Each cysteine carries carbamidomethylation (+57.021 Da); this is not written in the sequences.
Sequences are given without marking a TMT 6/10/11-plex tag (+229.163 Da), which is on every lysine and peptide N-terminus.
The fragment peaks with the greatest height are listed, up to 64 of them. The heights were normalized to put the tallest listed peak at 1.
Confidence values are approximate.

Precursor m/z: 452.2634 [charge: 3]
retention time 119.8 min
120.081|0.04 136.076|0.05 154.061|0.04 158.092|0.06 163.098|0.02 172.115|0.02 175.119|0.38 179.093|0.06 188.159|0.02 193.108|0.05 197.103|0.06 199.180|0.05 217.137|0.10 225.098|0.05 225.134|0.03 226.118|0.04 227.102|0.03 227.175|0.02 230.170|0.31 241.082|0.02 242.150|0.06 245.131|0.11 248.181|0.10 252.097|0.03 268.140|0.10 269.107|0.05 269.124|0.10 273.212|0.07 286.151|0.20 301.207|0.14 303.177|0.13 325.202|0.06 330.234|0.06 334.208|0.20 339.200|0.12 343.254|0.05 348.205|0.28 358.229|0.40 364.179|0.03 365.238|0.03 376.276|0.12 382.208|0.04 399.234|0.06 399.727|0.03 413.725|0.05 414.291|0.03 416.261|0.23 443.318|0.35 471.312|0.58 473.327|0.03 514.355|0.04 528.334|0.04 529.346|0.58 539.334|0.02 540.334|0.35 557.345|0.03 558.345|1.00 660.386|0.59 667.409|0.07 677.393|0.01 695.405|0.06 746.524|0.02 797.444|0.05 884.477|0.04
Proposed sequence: AGLSHMLIQR [0.90]
Mods: only the fixed ones
Molecular formula: C56[13C]4H104N17[15N]O15S
Theoretical neutral mass: 1353.7754 Da
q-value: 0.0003
Source protein: Alpha-mannosidase 2 (MAN2A1, Q16706)
Location: 304-313
Protein's organism: Homo sapiens
Observed mass: 1353.768 Da
Residues the ladder does not order: none
Ion assignments: 558.345 -> b4; 660.386 -> y5; 471.312 -> b3; 529.346 -> y4; 358.229 -> b2; 175.119 -> y1; 443.318 -> a3; 540.334 -> b4-H2O; 230.170 -> intact tag; 348.205 -> b5²⁺; 416.261 -> y3; 286.151 -> y2-NH3; 301.207 -> b1; 303.177 -> y2; 339.200 -> b5-H2O²⁺; 245.131 -> internal ML; 217.137 -> internal ML-CO; 667.409 -> a5; 273.212 -> a1; 695.405 -> b5; 158.092 -> y1-NH3; 242.150 -> internal IQ; 197.103 -> internal SH-CO; 330.234 -> a2; 413.725 -> b6²⁺; 269.107 -> internal HM; 797.444 -> y6; 225.098 -> internal SH; 199.180 -> internal LI-CO; 884.477 -> y7; 227.175 -> internal LI; 677.393 -> b5-H2O

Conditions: Organism: Homo sapiens. Conditions of this sample: material: lung tissue; clinical group: never-smoker lung adenocarcinoma without EGFR or ALK alteration; extract: tryptic peptides, high-pH reversed-phase fraction, global proteome; fraction: 18. The proteins had been digested by trypsin. Setup: Q Exactive, HCD.